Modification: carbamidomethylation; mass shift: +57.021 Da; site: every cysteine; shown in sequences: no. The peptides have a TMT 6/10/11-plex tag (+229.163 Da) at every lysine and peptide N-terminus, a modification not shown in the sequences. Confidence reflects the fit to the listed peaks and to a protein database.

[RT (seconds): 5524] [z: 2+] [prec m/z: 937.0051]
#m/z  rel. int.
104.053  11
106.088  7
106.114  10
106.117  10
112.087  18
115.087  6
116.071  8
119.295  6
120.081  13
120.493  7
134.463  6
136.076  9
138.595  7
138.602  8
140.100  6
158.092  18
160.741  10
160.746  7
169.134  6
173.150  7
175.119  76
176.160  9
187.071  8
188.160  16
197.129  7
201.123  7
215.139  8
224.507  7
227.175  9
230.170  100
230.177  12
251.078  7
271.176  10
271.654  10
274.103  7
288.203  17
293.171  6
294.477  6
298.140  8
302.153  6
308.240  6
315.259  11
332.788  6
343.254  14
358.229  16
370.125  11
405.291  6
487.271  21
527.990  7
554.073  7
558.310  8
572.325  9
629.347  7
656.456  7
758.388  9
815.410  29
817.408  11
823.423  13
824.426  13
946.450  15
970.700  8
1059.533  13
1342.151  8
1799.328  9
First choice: QEAAEGMLIILAGGDR
Confidence: confident, 99%
Molecular formula: C77[13C]4H138N21[15N]O26S | Theoretical neutral mass: 1871.9978 Da | Precursor mass error: -1.1 ppm | Intensity explained: 44% | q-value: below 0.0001 | Protein: Cytokine-like nuclear factor N-PAC (Ndf, Q8T079) | Taxon: Drosophila melanogaster
Ions assigned: {"immonium M": 104.05, "immonium R-NH3": 112.09, "y(1)-NH3": 158.09, "y(1)": 175.12, "whole tag": 230.17, "internal GML": 302.15, "b(1)": 358.23, "b(2)": 487.27, "b(3)": 558.31, "b(4)": 629.35, "b(5)": 758.39, "b(6)": 815.41, "b(7)": 946.45, "b(8)": 1059.53}

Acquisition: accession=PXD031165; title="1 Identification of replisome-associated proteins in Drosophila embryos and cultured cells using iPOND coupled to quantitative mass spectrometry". Organism of origin: Drosophila melanogaster. Experimental condition: material: whole embryos; time: 3-5 h after egg laying (post-MZT); extract: iPOND streptavidin pull-down of EdU-labelled nascent chromatin; multiplexed conditions: EdU pulse and thymidine chase replicates. The digesting enzyme was trypsin. Note that fragmentation was by HCD.